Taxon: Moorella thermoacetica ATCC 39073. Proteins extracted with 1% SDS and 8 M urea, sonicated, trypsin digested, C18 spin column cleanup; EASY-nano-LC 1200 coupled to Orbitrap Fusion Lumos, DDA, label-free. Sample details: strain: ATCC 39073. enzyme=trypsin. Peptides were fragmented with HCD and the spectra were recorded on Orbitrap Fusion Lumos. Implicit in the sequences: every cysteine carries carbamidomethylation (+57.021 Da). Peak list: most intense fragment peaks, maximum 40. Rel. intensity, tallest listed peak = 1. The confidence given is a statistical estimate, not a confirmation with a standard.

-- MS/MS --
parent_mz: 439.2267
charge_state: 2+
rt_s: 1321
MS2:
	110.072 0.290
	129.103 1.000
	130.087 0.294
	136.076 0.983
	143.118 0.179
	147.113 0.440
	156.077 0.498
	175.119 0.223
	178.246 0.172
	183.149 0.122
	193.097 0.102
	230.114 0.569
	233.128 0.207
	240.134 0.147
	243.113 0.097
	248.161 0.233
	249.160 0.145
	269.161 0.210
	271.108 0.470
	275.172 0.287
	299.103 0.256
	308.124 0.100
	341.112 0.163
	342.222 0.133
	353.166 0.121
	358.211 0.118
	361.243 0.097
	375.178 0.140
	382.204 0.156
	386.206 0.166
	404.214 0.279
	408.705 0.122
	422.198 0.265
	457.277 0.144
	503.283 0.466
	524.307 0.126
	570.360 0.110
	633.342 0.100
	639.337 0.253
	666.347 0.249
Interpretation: NPYVEGAK
How sure: 99%
Next best: none in contention
Modified residues: none
Intensity explained: 42%
Backbone bonds with an ion: 6 of 7
Organism: Moorella thermoacetica
Precursor neutral mass: 876.439 Da
Residues the ladder does not order: G6-A7
Peak assignments: {"129.103": "y1-H2O", "130.087": "y1-NH3", "136.076": "Y immonium", "147.113": "y1", "275.172": "y3", "382.204": "y7^2", "386.206": "y4-H2O", "404.214": "y4", "503.283": "y5", "666.347": "y6"}